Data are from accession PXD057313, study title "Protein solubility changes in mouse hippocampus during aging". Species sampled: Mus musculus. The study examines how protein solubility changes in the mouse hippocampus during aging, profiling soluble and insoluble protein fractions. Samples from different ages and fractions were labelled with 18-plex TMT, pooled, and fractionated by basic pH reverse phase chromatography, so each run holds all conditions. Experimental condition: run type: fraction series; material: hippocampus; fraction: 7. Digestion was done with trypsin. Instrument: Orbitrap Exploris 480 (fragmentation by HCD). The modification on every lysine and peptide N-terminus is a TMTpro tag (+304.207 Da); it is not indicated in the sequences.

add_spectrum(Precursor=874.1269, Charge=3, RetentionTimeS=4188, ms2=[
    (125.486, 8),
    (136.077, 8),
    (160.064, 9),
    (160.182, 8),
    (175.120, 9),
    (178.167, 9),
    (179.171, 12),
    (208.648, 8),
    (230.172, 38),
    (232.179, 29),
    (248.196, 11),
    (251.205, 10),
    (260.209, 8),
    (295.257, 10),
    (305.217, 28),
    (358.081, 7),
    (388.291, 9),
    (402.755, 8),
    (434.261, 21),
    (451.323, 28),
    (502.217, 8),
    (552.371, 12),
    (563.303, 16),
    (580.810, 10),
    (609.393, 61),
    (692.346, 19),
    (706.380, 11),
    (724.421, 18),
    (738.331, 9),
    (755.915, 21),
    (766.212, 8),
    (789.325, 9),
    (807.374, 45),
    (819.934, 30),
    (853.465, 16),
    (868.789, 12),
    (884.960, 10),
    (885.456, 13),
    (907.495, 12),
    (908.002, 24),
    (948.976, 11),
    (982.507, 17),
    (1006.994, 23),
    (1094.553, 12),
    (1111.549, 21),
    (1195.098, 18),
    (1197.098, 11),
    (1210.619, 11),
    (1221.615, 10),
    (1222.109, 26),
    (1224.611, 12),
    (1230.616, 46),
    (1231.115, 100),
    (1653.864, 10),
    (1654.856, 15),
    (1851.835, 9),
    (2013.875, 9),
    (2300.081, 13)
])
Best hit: EEEDGNKVEEEDGTK
Confidence: confident, 99%
Monoisotopic mass: 2619.3333 Da
Precursor error: +9.7 ppm
Source protein: RRP12-like protein (Rrp12, Q6P5B0)
Position in protein: 1157-1171
Observed mass: 2619.359 Da
Order not fixed by the main ion series: G5-K7
Fragment assignments: 609.393 is y3 | 807.374 is b4 | 819.934 is b9^2 | 451.323 is y1 | 305.217 is whole tag | 908.002 is y11^2+i | 434.261 is b1 | 1111.549 is y7 | 692.346 is b3 | 724.421 is y4 | 982.507 is y6 | 563.303 is b2 | 853.465 is y5 | 907.495 is y11^2 | 552.371 is y2 | 948.976 is b11^2 | 1210.619 is y8